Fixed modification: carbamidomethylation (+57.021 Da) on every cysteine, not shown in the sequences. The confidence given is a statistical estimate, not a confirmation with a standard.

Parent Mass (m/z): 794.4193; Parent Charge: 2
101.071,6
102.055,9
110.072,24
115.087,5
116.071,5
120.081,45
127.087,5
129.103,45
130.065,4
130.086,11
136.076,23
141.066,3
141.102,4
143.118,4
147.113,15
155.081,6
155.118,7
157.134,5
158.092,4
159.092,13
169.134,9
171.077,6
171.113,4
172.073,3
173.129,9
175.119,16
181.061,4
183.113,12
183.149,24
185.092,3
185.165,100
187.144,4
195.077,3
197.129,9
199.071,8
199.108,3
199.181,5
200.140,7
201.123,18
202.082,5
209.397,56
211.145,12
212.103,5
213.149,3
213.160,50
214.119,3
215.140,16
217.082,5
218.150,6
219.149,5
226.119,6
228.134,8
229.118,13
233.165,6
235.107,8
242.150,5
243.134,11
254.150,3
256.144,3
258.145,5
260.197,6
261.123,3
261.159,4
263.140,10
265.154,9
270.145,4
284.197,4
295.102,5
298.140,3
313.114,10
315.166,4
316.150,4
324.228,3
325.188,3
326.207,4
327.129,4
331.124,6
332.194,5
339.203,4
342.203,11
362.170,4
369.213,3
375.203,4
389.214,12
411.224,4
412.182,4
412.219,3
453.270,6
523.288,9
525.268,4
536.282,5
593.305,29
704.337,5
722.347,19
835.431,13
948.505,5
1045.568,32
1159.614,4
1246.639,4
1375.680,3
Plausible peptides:
#1 IVESNPLLEGFGNAK (confident)
Modified residues: none; Monoisotopic mass: 1586.8304 Da; Mass error: -4.0 ppm; Matched intensity: 61%; Bond coverage: 12 of 14; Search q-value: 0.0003; Precursor neutral mass: 1586.824 Da
Identified fragments: y1 (147.113) | y2 (218.150) | y3 (332.194) | y4 (389.214) | y5 (536.282) | y6 (593.305) | y7 (722.347) | y8 (835.431) | y10 (1045.568) | y10^2 (523.288) | y11 (1159.614) | y12 (1246.639) | y13 (1375.680) | b2 (213.160) | b3 (342.203) | y1-H2O (129.103) | y1-NH3 (130.086) | y2-H2O (200.140) | y2-NH3 (201.123) | y3-NH3 (315.166) | y7-H2O (704.337) | b4-H2O (411.224) | b5-H2O (525.268) | a2 (185.165) | int. GN (172.073) | int. PL-CO (183.149) | int. ES-H2O (199.071) | int. SN (202.082) | int. PL (211.145) | int. NP (212.103) | int. LE-CO (215.140) | int. ES (217.082) | int. VE (229.118) | int. LE (243.134) | int. VES-H2O (298.140) | int. ESN-H2O (313.114) | int. VES (316.150) | int. PLL (324.228) | int. NPL (325.188) | int. ESN (331.124) | int. SNPL (412.219) | int. PLLE (453.270) | imm. E (102.055) | imm. F (120.081)

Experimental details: Species sampled: Macrostomum lignano. Sample conditions: strain: DV1. Cleaved with trypsin. Acquired on Q Exactive with HCD.